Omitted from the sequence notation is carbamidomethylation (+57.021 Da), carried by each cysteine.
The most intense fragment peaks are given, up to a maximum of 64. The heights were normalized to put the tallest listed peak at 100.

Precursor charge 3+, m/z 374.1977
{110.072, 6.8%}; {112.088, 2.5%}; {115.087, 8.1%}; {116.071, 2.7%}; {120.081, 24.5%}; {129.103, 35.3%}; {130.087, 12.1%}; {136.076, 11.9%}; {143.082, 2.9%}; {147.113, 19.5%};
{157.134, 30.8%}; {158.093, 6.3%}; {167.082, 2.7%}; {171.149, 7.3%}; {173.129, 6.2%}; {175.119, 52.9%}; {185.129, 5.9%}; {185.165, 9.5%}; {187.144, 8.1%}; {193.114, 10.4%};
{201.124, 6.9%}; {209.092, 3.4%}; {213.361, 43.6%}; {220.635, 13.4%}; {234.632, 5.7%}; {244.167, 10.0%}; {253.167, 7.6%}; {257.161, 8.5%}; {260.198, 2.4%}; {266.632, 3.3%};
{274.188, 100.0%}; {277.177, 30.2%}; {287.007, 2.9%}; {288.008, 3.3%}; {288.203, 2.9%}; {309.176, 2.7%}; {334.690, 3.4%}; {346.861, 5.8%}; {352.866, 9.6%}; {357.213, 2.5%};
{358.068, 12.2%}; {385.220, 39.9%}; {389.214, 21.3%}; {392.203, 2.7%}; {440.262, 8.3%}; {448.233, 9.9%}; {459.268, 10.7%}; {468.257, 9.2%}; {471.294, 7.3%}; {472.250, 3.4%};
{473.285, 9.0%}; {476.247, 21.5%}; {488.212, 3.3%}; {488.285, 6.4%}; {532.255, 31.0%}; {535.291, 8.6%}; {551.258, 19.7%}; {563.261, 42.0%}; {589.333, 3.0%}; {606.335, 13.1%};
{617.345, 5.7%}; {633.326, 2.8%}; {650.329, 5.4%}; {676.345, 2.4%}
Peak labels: 175.119 = y1, 274.188 = y2, 389.214 = y3, 476.247 = y4, 589.333 = y5, 385.220 = b3, 193.114 = b3++, 532.255 = b4, 266.632 = b4++, 158.093 = y1-NH3, 257.161 = y2-NH3, 253.167 = b2-NH3, 468.257 = b4-CH4SO, 352.866 = precursor-CH4SO+++, 112.088 = imm R-NH3
Ranking:
* LRDM[Oxidation]LSDVR	very strong, 99%
Mods: oxidation on M4 | Elemental formula: C45H81N15O16S | Theoretical neutral mass: 1119.5706 Da | Intensity explained: 39% | Bonds covered: 6 of 8 | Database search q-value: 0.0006 | Species: Homo sapiens | Precursor neutral mass: 1119.571 Da | Order not shown by the fragments: L1-D3

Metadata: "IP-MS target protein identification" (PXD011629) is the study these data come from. Recorded for this sample: material: SDS-PAGE gel band of immunoprecipitate; treatment: immunoprecipitation with monoclonal antibody; extract: antibody pull-down, in-gel digest. The digesting enzyme was trypsin. The experiment used HCD for fragmentation.